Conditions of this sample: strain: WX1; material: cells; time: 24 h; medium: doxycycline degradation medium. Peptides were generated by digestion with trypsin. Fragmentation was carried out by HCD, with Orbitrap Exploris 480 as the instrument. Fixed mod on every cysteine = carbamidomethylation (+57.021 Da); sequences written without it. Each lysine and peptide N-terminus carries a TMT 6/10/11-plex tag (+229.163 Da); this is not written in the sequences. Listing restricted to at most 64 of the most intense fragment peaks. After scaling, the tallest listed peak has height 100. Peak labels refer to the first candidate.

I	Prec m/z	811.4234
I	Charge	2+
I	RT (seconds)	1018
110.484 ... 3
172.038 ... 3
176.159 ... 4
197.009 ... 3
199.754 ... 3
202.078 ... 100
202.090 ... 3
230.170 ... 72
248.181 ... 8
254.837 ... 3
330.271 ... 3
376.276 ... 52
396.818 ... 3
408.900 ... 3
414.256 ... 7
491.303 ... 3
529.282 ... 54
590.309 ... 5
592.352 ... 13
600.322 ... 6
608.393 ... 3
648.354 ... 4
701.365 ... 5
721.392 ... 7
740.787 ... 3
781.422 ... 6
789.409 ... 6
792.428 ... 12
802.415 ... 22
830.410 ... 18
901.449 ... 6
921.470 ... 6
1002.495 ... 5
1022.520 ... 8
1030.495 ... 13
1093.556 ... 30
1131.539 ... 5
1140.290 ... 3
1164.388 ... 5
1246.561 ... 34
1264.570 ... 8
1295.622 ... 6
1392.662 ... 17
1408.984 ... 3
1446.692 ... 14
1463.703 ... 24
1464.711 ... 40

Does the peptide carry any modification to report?
No, none.

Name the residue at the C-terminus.
It is lysine (K).

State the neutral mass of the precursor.
The expression (m/z − 1.00728) × 2 evaluates to 1620.832 Da.

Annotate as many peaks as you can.
376.276: y1 +K, 491.303: y2 +D, 592.352: y3 +T, 721.392: y4 +E, 792.428: y5 +A, 921.470: y6 +E, 1022.520: y7 +T, 1093.556: y8 +A, 1295.622: y10 +SD, 414.256: b2 +PS, 529.282: b3 +D, 600.322: b4 +A, 701.365: b5 +T, 830.410: b6 +E, 901.449: b7 +A, 1030.495: b8 +E, 1131.539: b9 +T, 1246.561: b10 +D, 1002.495: a8, 802.415: precursor-H2O++, 230.170: intact tag

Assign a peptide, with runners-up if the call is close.
PSDATEAETDK, probability 99%